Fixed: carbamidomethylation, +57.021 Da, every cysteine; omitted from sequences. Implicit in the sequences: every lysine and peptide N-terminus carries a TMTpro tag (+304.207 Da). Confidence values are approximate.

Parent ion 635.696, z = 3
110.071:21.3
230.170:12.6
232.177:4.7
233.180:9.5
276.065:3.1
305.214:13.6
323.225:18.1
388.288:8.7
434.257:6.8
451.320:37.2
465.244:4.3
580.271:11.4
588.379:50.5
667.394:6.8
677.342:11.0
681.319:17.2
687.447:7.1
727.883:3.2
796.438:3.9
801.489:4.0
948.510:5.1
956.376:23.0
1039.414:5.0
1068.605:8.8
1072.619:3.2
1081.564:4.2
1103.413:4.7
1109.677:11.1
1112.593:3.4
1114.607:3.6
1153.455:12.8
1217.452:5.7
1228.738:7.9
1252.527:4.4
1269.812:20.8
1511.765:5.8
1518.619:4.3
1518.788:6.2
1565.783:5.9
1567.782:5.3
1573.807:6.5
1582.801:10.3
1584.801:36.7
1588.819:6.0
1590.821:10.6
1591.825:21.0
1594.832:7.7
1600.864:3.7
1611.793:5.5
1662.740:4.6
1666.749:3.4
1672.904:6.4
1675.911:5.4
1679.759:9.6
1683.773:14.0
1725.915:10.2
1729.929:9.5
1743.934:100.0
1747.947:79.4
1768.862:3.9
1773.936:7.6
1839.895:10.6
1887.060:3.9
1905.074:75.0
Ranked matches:
- EQDKESEK 0.90
PTMs: only the fixed ones
Calculated mass: 1904.0673 Da
Matched intensity: 19%
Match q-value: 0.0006
Source protein: Vesicle transport protein SEC20 (Bnip1, Q8VHI8)
Residues: 67-74
Neutral mass: 1904.066 Da
Residues whose order the peaks leave open: Q2-D3, S6-E7
Marked peaks: 451.320 is y1, 667.394 is y3, 796.438 is y4, 1228.738 is y5, 434.257 is b1, 677.342 is b3, 727.883 is b7^2+, 1905.074 is precursor, 305.214 is whole tag
Apparently also in the isolation window: CDTCDM(+15.99)NVHK, 3+, precursor 635.30. Ions: 580.271 is b2, 588.379 is y2, 681.319 is b3, 687.447 is y3, 801.489 is y4, 956.376 is b5, 1103.413 is b6, 1217.452 is b7

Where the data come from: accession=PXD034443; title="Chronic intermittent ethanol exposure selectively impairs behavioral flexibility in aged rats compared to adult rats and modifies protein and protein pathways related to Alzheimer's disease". Derived from Rattus norvegicus. The sample: material: hippocampus; time: aged (70 weeks old at start); tmt mix: ethanol gavage and water gavage rats; fraction: 19. Enzyme used for proteolysis: trypsin. Measured on Q Exactive HF.